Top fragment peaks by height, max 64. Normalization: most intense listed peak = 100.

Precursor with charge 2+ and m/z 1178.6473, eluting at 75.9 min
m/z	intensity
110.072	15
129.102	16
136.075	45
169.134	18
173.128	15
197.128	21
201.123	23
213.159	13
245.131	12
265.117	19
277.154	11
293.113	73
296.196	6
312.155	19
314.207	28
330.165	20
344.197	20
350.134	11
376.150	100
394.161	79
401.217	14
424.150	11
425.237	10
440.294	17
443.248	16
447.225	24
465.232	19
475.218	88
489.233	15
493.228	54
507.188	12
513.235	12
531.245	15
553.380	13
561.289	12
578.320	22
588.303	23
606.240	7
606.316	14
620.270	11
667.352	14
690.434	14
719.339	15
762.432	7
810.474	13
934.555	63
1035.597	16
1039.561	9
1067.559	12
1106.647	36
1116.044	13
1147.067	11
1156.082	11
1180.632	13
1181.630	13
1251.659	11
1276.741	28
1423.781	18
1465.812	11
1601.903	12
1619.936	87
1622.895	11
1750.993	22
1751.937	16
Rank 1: YETVIMPVFGIATPFHIATIK[Label:13C(6)15N(2)] (0.99)
Modifications: a heavy SILAC label on K21 | Error: +0.4 ppm | Intensity explained: 78% | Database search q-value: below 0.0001 | Species: Homo sapiens | Observed mass: 2355.280 Da
Explained peaks: 110.07 [imm(H)], 136.08 [imm(Y)], 169.13 [internal PV-CO], 173.13 [internal TV-CO], 197.13 [internal PV], 201.12 [internal TV], 213.16 [internal VI], 245.13 [internal IM], 265.12 [a2], 293.11 [b2], 296.20 [internal TVI-H2O], 312.16 [internal ETV-H2O], 314.21 [internal TVI], 330.17 [internal ETV], 344.20 [internal VIM], 376.15 [b3-H2O], 394.16 [b3], 401.22 [internal PVFG], 440.29 [y4], 443.25 [internal ETVI], 465.23 [a4], 475.22 [b4-H2O], 493.23 [b4], 553.38 [y5], 578.32 [a5], 588.30 [b5-H2O], 606.32 [b5], 667.35 [internal PFHIAT], 690.43 [y6], 719.34 [b6-H2O], 810.47 [y15++], 934.56 [y8], 1035.60 [y9], 1106.65 [y10], 1276.74 [y12], 1601.90 [y15-H2O], 1619.94 [y15], 1750.99 [y16]

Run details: Sample: Homo sapiens. Recorded for this sample: strain: HEK293T; material: nuclear extract pull-down; extract: mononucleosome pull-down, in-gel digest; bait: H2AK119ub1 mononucleosome and unmodified H2A mononucleosome mixed. Peptides were produced with trypsin as the protease. MS instrument: Q Exactive | fragmentation: HCD.